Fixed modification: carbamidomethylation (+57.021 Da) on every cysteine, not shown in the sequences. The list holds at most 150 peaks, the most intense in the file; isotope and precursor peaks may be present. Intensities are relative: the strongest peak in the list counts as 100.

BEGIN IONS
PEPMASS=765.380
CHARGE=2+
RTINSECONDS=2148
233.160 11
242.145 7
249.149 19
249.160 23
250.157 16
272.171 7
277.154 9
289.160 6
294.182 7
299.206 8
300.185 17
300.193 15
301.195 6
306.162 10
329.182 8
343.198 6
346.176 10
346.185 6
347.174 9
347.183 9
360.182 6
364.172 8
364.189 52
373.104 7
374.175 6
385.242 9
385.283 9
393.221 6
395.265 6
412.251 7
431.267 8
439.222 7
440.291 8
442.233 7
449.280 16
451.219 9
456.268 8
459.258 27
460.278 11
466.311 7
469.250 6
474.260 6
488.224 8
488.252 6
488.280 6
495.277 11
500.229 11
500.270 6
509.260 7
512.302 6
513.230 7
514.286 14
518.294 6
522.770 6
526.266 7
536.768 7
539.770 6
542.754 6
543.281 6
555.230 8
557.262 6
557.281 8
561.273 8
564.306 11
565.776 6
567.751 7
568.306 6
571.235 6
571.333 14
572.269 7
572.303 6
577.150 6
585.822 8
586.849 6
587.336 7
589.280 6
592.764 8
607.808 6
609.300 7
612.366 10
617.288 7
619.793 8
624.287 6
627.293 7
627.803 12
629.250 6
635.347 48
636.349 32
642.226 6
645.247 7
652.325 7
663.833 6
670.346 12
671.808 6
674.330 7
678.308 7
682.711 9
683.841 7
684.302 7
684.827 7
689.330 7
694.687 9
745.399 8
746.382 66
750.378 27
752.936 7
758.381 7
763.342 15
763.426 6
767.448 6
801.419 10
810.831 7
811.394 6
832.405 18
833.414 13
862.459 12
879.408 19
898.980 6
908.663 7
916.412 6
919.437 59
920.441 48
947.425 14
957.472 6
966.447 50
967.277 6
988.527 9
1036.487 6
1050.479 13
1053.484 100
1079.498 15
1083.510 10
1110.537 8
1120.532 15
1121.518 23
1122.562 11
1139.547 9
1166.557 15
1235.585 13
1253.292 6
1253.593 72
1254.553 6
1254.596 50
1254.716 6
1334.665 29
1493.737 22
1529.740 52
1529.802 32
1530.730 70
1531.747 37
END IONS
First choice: YISLSSEDSRPLY (prob. 99%)
Mods: none
Molecular formula: C68H104N16O24
Calculated monoisotopic mass: 1528.7409 Da
Matched intensity: 33%
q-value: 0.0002
Protein: 2-dehydro-3-deoxygluconokinase (CCNA_01110, A0A0H3C5K3)
Position in protein: 194-206
Taxon: Caulobacter vibrioides
Neutral mass: 1528.745 Da
Termini: one end was not made by the enzyme
Peak assignments: 249.160 a2; 277.154 b2; 346.176 b3-H2O; 364.189 b3; 459.258 b4-H2O; 564.306 b5; 609.300 b11-H2O++; 627.293 y11++; 635.347 y5; 636.349 y5 13C; 683.841 y12++; 750.378 y6; 879.408 y7; 966.447 y8; 1053.484 y9; 1120.532 b10-H2O; 1121.518 b10-NH3; 1166.557 y10; 1235.585 b11; 1253.593 y11; 1254.596 y11 13C; 1529.740 precursor

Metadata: Sample from Caulobacter vibrioides NA1000. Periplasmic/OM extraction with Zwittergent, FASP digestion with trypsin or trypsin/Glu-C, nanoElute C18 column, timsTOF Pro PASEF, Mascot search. Proteolysis: trypsin. The mass spectrometer was timsTOF Pro.